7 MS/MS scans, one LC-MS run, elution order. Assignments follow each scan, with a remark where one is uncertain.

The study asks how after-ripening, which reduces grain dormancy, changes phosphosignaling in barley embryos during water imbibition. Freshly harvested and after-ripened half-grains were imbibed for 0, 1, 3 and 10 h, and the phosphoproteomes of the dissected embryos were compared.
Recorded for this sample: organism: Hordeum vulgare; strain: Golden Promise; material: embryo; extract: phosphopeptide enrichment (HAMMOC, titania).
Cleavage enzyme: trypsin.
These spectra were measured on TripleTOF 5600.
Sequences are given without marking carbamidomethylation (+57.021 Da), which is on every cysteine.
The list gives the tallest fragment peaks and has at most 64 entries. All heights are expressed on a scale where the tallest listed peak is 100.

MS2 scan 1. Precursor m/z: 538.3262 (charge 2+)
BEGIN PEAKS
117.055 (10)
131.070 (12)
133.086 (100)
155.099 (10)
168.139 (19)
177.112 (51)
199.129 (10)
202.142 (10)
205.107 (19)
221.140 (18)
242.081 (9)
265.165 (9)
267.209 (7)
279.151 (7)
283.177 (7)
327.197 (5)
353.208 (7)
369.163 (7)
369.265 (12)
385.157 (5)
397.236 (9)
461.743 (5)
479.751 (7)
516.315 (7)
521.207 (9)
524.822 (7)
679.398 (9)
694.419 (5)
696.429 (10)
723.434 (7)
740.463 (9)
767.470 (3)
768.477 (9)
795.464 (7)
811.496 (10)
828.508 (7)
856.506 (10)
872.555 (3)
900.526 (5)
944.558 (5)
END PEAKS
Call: no peptide assigned

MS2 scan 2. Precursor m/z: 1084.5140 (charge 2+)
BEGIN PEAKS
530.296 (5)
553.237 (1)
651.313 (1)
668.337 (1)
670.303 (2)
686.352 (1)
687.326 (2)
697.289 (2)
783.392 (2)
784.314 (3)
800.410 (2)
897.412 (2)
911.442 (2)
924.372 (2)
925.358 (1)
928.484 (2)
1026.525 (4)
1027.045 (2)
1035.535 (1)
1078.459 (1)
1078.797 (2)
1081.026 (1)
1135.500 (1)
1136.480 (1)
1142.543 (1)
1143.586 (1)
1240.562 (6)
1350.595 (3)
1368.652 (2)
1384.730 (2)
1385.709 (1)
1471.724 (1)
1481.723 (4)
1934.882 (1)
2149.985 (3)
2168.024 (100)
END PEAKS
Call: LNSGTDVLQSQQISS(+79.97)PAQSK 90%
Identified fragments: [(530.296, "y5+"), (697.289, "y6+"), (784.314, "y7+"), (897.412, "y8+"), (1240.562, "y11+"), (1481.723, "y13+"), (687.326, "b7+"), (800.410, "b8+"), (928.484, "b9+"), (1143.586, "b11+"), (1384.730, "b13+"), (1471.724, "b14+"), (1934.882, "b18+"), (686.352, "y7-H3PO4+"), (1135.500, "y10-H2O+"), (1136.480, "y10-NH3+"), (1350.595, "y12-H2O+"), (670.303, "b7-NH3+"), (783.392, "b8-NH3+"), (911.442, "b9-NH3+"), (1035.535, "p-H3PO4++"), (2168.024, "p+")]

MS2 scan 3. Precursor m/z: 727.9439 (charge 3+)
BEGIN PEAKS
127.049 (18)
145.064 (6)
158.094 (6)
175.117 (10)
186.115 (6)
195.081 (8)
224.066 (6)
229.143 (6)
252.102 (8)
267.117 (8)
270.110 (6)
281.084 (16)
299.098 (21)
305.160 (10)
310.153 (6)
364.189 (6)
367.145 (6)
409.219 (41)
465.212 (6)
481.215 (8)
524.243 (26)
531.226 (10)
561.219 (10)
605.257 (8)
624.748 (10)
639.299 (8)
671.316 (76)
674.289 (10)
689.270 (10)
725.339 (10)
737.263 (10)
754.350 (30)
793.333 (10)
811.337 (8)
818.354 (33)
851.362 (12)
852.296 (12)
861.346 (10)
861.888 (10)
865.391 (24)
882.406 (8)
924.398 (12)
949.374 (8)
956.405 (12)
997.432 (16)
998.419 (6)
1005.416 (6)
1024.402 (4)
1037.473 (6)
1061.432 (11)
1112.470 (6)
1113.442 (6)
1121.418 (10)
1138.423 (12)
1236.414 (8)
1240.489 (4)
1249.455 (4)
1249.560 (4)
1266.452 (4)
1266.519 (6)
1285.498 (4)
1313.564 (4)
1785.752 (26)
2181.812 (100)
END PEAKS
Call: GDGS(+79.97)PSRDGPDDQM(+15.99)FDSFR 95%
Identified fragments: [(175.117, "y1+"), (409.219, "y3+"), (524.243, "y4+"), (671.316, "y5+"), (818.354, "y6+"), (1061.432, "y8+"), (531.226, "y8++"), (1785.752, "y15+"), (737.263, "b7+"), (852.296, "b8+"), (1236.414, "b12+"), (158.094, "y1-NH3+"), (305.160, "y2-NH3+"), (754.350, "y6-CH4SO+"), (882.406, "y7-CH4SO+"), (997.432, "y8-CH4SO+"), (1112.470, "y9-CH4SO+"), (956.405, "y17-H3PO4++"), (299.098, "b4-H3PO4+"), (811.337, "b9-H3PO4+"), (1138.423, "b12-H3PO4+"), (1266.519, "b13-H3PO4+"), (2181.812, "p+"), (270.110, "internal DGP")]

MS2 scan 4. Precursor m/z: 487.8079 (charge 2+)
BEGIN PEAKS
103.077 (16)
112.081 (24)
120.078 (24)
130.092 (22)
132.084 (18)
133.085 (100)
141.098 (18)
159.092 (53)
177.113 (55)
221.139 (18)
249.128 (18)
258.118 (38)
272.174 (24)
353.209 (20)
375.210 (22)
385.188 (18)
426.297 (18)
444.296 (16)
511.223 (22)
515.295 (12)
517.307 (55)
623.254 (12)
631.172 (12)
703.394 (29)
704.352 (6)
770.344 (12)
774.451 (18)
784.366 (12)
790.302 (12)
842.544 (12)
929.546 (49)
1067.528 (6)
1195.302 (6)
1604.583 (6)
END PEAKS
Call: no reliable match

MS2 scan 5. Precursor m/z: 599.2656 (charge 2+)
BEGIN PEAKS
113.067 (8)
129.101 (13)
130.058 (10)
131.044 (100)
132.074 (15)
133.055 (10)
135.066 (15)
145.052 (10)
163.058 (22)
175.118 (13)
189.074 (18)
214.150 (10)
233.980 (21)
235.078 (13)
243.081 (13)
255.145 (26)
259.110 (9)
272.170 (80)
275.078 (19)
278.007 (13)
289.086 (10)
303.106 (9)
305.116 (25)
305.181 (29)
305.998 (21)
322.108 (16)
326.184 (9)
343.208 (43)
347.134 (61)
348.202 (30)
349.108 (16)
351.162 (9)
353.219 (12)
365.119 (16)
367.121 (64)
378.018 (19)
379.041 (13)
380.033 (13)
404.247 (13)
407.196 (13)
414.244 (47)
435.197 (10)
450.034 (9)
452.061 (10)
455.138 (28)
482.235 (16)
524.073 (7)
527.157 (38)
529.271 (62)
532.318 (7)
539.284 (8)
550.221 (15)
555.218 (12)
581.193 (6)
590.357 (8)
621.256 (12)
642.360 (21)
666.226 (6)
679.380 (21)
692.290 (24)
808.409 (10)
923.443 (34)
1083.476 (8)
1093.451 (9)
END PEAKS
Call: NCDEFQVTGK 90%
Identified fragments: [(305.181, "y3+"), (404.247, "y4+"), (532.318, "y5+"), (679.380, "y6+"), (808.409, "y7+"), (923.443, "y8+"), (1083.476, "y9+"), (275.078, "b2+"), (666.226, "b5+"), (129.101, "y1-H2O+")]

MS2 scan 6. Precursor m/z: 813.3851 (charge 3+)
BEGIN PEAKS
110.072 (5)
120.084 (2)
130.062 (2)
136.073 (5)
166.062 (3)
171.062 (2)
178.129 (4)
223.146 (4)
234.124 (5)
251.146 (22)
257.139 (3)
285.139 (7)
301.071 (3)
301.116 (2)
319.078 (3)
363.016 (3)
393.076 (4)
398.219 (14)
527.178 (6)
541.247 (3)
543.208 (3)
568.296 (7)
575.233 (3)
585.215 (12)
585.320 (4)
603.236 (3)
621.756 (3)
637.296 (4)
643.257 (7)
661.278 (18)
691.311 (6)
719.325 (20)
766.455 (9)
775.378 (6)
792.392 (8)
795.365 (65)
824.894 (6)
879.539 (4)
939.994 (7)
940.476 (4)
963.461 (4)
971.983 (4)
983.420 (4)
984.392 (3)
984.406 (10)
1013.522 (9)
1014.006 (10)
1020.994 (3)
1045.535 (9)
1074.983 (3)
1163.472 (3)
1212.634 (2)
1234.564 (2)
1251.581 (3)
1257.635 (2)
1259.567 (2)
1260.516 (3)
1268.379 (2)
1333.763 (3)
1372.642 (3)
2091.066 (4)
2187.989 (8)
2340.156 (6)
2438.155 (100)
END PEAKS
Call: no reliable match

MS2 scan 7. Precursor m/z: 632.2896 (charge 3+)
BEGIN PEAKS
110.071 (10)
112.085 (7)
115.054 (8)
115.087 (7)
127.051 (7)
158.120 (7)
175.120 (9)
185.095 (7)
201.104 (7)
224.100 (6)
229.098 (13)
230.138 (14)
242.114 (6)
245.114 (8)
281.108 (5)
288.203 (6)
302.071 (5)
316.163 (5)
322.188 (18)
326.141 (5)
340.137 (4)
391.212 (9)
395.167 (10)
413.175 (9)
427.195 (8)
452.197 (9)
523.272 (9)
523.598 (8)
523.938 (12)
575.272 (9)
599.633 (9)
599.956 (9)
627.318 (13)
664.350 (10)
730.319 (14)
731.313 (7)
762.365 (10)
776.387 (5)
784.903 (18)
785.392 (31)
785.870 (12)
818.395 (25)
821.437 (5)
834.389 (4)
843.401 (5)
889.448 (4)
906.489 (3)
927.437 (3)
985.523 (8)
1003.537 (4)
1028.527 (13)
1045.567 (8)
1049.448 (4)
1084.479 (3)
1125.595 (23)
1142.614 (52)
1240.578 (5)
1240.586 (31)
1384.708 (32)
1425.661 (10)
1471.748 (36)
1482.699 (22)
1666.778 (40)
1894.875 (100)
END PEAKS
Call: GGGGPSGGQPPLSSNRS(+79.97)FR 80%; else GGGGPSGGQPPLSS(+79.97)NRSFR 10%; else GGGGPSGGQPPLS(+79.97)SNRSFR 10%
Identified fragments (best match): [(175.120, "y1+"), (322.188, "y2+"), (1240.586, "y10+"), (1425.661, "y12+"), (1482.699, "y13+"), (1666.778, "y15+"), (575.272, "y16+++"), (326.141, "b5+"), (413.175, "b6+"), (391.212, "y3-H3PO4+"), (1045.567, "y9-H3PO4+"), (523.272, "y9-H3PO4++"), (1142.614, "y10-H3PO4+"), (664.350, "y12-H3PO4++"), (1384.708, "y13-H3PO4+"), (1471.748, "y14-H3PO4+"), (784.903, "y15-H3PO4++"), (395.167, "b6-H2O+"), (452.197, "b7-H2O+"), (599.633, "p-H3PO4+++"), (242.114, "internal GPS"), (427.195, "internal PSGGQ")]